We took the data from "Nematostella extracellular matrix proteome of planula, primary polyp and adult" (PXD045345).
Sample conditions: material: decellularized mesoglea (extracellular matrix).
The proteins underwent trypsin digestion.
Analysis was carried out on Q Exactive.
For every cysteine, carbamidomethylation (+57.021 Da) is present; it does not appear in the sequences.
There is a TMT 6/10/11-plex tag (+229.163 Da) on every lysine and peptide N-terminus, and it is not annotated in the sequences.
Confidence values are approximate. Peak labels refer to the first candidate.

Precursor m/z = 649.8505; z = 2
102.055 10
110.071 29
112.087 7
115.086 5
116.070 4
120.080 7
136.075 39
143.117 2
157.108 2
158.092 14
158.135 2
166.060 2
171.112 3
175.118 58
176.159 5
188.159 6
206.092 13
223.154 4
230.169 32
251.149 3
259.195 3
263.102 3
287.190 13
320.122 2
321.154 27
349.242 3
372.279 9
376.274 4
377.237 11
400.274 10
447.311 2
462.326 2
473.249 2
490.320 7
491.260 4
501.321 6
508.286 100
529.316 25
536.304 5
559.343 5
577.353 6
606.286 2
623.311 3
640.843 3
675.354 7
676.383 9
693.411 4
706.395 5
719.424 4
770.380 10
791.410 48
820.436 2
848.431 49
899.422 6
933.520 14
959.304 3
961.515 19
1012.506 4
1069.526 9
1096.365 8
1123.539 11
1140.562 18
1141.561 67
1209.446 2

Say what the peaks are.
  175.12 y1
  508.29 y4
  623.31 y5
  770.38 y6
  899.42 y7
  1012.51 y8
  287.19 b1
  400.27 b2
  529.32 b3
  676.38 b4
  791.41 b5
  848.43 b6
  961.52 b7
  157.11 y1-H2O
  158.09 y1-NH3
  321.15 y2-NH3
  491.26 y4-NH3
  606.29 y5-NH3
  259.20 a1
  372.28 a2
  501.32 a3
  820.44 a6
  933.52 a7
  640.84 prec-H2O^2+
  143.12 int GI-CO
  171.11 int GI
  263.10 int FD
  320.12 int FDG
  102.06 immonium E
  112.09 immonium R-NH3
  120.08 immonium F
  136.08 immonium Y
  230.17 tag ion

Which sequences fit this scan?
GLEFDGIYR
Reliability: 99%

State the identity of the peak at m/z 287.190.
Peak m/z 287.190 -> b1: the first residue (G), charge 1+.

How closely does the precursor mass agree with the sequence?
Referenced to the computed m/z of 649.8507, the error is -0.4 ppm.

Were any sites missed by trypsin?
No, none.

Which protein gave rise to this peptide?
Uncharacterized protein (NEMVEDRAFT_v1g80747, A7RG60), residues 232 to 240.